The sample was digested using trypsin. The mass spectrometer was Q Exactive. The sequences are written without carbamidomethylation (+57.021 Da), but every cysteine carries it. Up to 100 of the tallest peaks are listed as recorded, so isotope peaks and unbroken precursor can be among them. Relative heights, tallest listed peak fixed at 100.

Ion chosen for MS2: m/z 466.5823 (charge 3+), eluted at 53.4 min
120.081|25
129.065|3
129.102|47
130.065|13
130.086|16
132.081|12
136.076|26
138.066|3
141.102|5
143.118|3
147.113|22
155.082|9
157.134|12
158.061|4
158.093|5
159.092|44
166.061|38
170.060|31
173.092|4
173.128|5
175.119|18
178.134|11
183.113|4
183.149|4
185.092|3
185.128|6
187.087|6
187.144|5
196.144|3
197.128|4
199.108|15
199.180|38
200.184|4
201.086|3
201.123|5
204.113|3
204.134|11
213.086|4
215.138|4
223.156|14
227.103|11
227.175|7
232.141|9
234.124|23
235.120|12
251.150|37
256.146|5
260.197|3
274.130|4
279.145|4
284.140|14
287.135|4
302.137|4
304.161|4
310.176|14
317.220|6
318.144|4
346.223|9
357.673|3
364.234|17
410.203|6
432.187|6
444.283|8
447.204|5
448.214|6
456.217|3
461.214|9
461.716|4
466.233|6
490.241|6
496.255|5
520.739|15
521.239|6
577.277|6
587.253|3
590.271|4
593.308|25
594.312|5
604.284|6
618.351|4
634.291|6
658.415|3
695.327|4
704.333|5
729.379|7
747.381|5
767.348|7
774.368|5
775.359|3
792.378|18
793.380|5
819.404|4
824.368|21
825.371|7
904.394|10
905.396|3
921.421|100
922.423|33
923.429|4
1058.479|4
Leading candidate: IIIHPGYNWRE
Certainty: 0.99
Formula: C66H96N18O16
Error: -0.1 ppm
Bond coverage: 8 of 10
Residues whose order the peaks leave open: R10-E11
Peak identities:
- y2, 304.161
- y3, 490.241
- y4, 604.284
- y5, 767.348
- y6, 824.368
- y7, 921.421
- y7++, 461.214
- y8, 1058.479
- b2, 227.175
- y2-NH3, 287.135
- y4-NH3, 587.253
- y7-NH3, 904.394
- y8-H2O++, 520.739
- y9-H2O++, 577.277
- a2, 199.180
- int(PGY), 318.144
- int(IIH), 364.234
- int(PGYN), 432.187
- int(PGYNWR), 774.368
- immonium Y, 136.076
- immonium W, 159.092
- a2 isotope, 200.184
- y7++ isotope, 461.716
- y8-H2O++ isotope, 521.239
- y6 isotope, 825.371
- y7-NH3 isotope, 905.396
- y7 isotope, 922.423
- y7 2nd isotope, 923.429